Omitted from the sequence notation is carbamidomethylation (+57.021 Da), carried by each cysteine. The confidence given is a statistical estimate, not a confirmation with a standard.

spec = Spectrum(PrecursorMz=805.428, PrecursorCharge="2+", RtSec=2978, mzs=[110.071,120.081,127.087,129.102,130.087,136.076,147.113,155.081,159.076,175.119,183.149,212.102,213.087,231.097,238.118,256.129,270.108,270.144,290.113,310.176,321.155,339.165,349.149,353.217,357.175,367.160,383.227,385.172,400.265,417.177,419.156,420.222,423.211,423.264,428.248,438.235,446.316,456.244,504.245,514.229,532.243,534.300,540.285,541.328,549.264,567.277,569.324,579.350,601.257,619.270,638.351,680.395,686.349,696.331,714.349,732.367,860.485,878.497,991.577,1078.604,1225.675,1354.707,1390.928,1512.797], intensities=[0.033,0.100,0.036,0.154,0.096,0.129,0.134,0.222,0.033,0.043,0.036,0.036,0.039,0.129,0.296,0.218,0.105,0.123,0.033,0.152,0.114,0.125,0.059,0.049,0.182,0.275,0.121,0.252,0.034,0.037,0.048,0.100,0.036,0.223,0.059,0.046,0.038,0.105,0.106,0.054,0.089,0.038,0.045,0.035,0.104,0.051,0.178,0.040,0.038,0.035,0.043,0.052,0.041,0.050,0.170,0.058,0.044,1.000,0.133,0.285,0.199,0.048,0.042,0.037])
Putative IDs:
* PGTEFSLPTTGVLYK 99%
Theoretical neutral mass: 1608.8399 Da | Intensity explained: 76% | Protein: Endoplasmic reticulum lectin 1 (ERLEC1, Q96DZ1) | Position in protein: 48-62 | Organism: Homo sapiens | Neutral mass: 1608.841 Da | Order not shown by the fragments: P8-T9, G11-V12
Matched peaks: 120.08 immonium F, 127.09 a2, 129.10 y1-H2O, 130.09 y1-NH3, 136.08 immonium Y, 147.11 y1, 155.08 b2, 159.08 internal GT, 213.09 internal TE-H2O, 231.10 internal TE, 238.12 b3-H2O, 256.13 b3, 310.18 y2, 357.18 a4, 367.16 b4-H2O, 385.17 b4, 423.26 y3, 456.24 internal PTTGV, 504.25 a5, 514.23 b5-H2O, 532.24 b5, 569.32 internal PTTGVL, 579.35 y5, 601.26 b6-H2O, 619.27 b6, 680.40 y6, 714.35 b7-H2O, 732.37 b7, 860.49 y8-H2O, 878.50 y8, 991.58 y9, 1078.60 y10, 1225.68 y11, 1354.71 y12, 1512.80 y14

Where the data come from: In terms of species, the sample is from Homo sapiens. Fragmentation = HCD.